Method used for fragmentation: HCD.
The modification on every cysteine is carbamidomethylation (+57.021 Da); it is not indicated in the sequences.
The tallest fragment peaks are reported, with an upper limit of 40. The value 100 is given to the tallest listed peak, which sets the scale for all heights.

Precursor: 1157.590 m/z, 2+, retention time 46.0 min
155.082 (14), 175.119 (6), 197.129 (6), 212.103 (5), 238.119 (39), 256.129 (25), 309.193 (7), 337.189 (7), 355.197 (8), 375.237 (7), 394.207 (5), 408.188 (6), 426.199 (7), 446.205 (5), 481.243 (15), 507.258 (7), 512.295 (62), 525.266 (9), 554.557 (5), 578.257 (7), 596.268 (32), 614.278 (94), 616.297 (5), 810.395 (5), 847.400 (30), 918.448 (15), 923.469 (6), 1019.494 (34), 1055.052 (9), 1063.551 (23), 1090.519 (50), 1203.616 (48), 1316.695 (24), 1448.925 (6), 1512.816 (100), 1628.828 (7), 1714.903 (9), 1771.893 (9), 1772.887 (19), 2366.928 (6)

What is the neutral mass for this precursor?
It is 2313.165 Da, since (m/z − 1.00728) × 2 gives that value.

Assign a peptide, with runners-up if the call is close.
TSPGTVGSDPVILATAGYDHTVR - 99%

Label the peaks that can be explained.
175.119 (y1); 375.237 (y3); 512.295 (y4); 847.400 (y7); 918.448 (y8); 1019.494 (y9); 1090.519 (y10); 1203.616 (y11); 1316.695 (y12); 1512.816 (y14); 1714.903 (y16); 1771.893 (y17); 1063.551 (y21++); 1055.052 (y21-NH3++); 426.199 (b5-H2O); 525.266 (b6-H2O); 155.082 (int PG); 197.129 (int PV); 238.119 (int PGT-H2O); 256.129 (int PGT); 355.197 (int PGTV); 1772.887 (y17 M+1)

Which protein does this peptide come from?
Target of rapamycin complex subunit LST8 (MLST8, Q9BVC4), residues 3 to 25.

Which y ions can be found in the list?
y1, y3, y4, y7, y8, y9, y10, y11, y12, y14, y16, y17 and y21.

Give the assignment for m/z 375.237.
You are looking at y3 at m/z 375.237, which corresponds to the last 3 residues (TVR), charge 1+.